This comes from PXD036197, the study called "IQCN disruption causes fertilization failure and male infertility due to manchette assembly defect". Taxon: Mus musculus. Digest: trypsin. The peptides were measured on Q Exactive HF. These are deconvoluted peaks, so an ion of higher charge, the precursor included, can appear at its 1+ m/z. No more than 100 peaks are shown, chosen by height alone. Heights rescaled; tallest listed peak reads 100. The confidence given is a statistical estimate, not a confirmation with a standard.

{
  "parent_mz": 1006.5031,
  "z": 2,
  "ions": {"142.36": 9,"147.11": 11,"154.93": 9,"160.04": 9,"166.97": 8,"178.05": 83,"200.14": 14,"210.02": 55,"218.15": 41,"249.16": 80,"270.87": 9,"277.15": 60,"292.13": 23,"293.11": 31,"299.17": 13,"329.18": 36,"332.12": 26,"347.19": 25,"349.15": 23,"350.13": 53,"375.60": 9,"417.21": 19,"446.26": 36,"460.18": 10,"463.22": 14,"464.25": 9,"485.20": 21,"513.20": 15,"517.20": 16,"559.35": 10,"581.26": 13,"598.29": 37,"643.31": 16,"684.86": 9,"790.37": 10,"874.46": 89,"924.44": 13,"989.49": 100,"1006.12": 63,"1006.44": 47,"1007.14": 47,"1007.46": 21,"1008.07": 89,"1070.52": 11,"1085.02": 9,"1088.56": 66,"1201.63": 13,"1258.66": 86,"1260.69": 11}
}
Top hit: IYEGYQGLVDGGSNIVEAK, very high, 99%
Error: +0.9 ppm | Intensity explained: 59% | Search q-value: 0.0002 | Species: Mus musculus | Measured neutral mass: 2010.992 Da | Specificity: one end was not made by the enzyme | Stretches of unproven order: I1-Y2, E3-G4, Y5-Q6, G11-N14
Peak annotations:
* 147.11 = y1
* 200.14 = y2-H2O
* 218.15 = y2
* 249.16 = a2
* 277.15 = b2
* 292.13 = internal YQ
* 293.11 = internal YE
* 299.17 = internal QGL
* 329.18 = y3-H2O
* 332.12 = internal YEG-H2O
* 347.19 = y3
* 349.15 = internal GYQ
* 350.13 = internal YEG
* 446.26 = y4
* 463.22 = b4
* 513.20 = internal YEGY
* 559.35 = y5
* 684.86 = y14-H2O²⁺
* 874.46 = y9
* 924.44 = b8
* 989.49 = y10
* 1070.52 = y11-H2O
* 1088.56 = y11
* 1201.63 = y12
* 1258.66 = y13